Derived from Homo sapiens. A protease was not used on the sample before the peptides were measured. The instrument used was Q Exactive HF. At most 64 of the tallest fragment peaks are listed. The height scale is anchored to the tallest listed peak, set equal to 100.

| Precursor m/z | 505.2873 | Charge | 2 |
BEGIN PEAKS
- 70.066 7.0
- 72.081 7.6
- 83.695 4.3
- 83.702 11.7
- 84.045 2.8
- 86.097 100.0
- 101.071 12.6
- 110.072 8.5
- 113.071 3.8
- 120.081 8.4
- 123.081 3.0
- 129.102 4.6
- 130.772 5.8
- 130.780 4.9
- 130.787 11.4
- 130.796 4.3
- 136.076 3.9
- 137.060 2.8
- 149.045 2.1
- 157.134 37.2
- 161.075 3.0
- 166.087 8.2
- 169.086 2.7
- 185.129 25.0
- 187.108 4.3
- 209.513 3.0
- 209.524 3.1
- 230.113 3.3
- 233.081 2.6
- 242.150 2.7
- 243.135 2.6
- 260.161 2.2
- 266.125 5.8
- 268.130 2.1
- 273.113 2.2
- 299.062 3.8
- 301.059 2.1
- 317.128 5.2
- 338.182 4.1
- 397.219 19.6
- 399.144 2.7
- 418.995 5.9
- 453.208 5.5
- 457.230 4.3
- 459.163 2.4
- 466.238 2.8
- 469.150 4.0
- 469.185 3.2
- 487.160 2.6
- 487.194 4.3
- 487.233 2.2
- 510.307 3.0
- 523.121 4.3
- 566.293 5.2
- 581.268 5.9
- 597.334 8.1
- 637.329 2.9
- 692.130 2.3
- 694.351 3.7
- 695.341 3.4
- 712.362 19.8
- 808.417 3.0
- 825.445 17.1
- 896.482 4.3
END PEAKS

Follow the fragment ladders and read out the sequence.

The precursor's neutral mass is 1008.560 Da, given m/z 505.2873 and charge 2+.

Take water plus a proton (19.018) as the start and read the y series from the C-terminus:
y2 260.161: +241.143 = a gap consistent with L/I + Q
y3 397.219: +137.058 = H
y4 510.307: +113.088 = L/I
y5 597.334: +87.027 = S
y6 712.362: +115.028 = D
y7 825.445: +113.083 = L/I
y8 896.482: +71.037 = A
Spacing between the final y ion and MH+: 113.09 = L/I

Reading, N- to C-terminus: LALDSLH<241.143> (unresolved stretches are given as masses). L is written for L/I.

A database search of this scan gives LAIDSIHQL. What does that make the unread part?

The gap of 241.143 is QL, calculated 241.143.
Whole peptide: calculated 1008.560 Da, measured 1008.560.

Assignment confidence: 0.99
Peak assignments:
ion	m/z
Imm-Q-17	84.045
Imm-L/I	86.097
Imm-Q	101.071
Imm-H	110.072
a2	157.134
b2	185.129
y2-18	242.150
y2-17	243.135
y2	260.161
int HQ	266.125
int SIH	338.182
y3	397.219
int DSIH	453.208
int SIHQ	466.238
y4	510.307
y5	597.334
y6-18	694.351
y6-17	695.341
y6	712.362
y7-17	808.417
y7	825.445
y8	896.482